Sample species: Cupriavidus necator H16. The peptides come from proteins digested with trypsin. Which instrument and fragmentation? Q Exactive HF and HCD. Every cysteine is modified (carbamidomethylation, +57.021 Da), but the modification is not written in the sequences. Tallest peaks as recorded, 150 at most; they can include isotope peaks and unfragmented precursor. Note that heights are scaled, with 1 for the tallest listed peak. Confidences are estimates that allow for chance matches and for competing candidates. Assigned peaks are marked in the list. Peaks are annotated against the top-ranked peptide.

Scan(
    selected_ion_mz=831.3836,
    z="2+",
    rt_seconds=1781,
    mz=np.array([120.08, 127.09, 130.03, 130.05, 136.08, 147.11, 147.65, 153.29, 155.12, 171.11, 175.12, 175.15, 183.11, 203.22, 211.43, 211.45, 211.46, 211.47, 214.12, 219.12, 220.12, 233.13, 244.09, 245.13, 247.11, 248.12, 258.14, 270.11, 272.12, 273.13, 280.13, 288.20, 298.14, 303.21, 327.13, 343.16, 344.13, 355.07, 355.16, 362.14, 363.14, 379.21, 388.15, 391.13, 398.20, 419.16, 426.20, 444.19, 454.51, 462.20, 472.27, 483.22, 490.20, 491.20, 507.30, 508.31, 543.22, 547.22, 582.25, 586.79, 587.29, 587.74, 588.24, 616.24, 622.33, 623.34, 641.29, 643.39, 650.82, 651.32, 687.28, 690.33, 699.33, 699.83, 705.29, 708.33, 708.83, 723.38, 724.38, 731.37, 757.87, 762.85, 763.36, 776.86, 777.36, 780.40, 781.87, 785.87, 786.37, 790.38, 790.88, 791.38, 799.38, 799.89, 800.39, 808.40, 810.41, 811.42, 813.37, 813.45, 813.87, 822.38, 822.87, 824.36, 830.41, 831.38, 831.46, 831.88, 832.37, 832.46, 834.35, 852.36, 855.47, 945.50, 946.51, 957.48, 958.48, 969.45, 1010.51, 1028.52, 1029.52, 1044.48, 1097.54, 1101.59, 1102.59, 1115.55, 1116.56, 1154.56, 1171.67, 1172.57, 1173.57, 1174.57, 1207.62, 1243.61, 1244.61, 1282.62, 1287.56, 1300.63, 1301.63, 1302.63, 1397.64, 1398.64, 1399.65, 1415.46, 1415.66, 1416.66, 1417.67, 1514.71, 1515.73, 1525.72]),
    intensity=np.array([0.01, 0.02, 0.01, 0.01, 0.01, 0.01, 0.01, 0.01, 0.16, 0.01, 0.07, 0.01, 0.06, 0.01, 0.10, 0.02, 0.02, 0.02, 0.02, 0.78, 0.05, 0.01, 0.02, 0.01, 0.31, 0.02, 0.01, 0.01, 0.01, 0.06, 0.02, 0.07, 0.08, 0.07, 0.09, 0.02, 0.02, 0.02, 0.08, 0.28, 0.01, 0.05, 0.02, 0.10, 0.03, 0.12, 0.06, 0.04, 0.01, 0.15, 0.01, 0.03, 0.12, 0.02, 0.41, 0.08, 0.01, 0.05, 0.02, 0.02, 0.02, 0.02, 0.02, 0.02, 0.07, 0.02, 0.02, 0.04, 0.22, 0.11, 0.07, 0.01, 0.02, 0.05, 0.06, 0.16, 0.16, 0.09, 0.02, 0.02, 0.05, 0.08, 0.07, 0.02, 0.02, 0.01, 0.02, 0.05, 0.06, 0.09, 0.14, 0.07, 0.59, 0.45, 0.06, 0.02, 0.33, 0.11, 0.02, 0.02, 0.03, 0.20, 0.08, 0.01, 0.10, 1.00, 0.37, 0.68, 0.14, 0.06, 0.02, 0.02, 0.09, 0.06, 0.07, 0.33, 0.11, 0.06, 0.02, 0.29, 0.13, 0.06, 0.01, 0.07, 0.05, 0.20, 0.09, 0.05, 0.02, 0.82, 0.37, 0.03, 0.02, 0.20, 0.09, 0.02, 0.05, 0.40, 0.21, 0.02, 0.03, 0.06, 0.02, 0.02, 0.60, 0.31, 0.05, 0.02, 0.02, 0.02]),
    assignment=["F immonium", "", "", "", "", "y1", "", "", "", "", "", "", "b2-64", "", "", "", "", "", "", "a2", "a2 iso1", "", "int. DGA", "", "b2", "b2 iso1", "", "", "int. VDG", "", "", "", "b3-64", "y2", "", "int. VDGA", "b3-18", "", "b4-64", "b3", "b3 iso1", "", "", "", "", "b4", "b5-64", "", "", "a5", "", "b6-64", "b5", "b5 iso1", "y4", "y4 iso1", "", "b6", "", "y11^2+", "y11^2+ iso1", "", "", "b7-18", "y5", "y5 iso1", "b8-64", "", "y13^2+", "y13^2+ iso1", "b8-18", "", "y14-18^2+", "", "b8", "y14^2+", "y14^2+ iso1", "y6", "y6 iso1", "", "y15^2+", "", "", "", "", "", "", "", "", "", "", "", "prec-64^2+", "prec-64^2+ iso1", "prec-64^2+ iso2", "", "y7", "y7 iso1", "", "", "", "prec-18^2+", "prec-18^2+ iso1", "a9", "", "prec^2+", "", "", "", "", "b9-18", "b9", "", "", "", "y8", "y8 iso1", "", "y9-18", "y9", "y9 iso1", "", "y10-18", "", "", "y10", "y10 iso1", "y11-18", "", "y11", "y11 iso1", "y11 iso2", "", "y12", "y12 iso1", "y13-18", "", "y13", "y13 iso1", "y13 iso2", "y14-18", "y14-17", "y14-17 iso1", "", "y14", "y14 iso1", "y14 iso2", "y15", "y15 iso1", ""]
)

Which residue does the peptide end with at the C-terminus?
Lysine, K.

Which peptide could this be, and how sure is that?
#1 M(ox)VDGAGSAFSTDGFRK (firm)

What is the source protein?
DUF2059 domain-containing protein (H16_A0790, Q0KDI4), residues 98 to 113.

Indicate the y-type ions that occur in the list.
y1, y2, y4, y5, y6, y7, y8, y9, y10, y11, y12, y13, y14 and y15.